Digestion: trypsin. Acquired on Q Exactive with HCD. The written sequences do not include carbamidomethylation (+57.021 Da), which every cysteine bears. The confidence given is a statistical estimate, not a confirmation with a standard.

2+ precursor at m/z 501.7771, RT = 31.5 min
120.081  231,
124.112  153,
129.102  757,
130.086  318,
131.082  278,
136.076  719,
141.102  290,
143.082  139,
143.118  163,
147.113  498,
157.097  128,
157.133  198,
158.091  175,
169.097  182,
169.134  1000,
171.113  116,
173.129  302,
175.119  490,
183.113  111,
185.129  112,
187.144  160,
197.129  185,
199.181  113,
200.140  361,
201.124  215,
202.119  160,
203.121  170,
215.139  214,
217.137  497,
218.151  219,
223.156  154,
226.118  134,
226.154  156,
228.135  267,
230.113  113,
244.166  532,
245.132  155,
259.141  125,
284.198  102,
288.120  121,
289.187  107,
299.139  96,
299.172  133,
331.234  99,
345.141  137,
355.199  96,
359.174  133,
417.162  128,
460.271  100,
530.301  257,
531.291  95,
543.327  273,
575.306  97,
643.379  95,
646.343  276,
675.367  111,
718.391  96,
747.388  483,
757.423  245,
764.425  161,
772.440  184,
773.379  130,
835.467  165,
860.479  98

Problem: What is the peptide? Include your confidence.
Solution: {"AAITADEIAK": 0.99}

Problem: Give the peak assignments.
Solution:
129.102 y1-H2O
130.086 y1-NH3
143.082 b2
147.113 y1
200.140 y2-H2O
201.124 y2-NH3
218.151 y2
331.234 y3
460.271 y4
575.306 y5
646.343 y6
747.388 y7
860.479 y8

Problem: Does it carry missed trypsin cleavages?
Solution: No site was missed.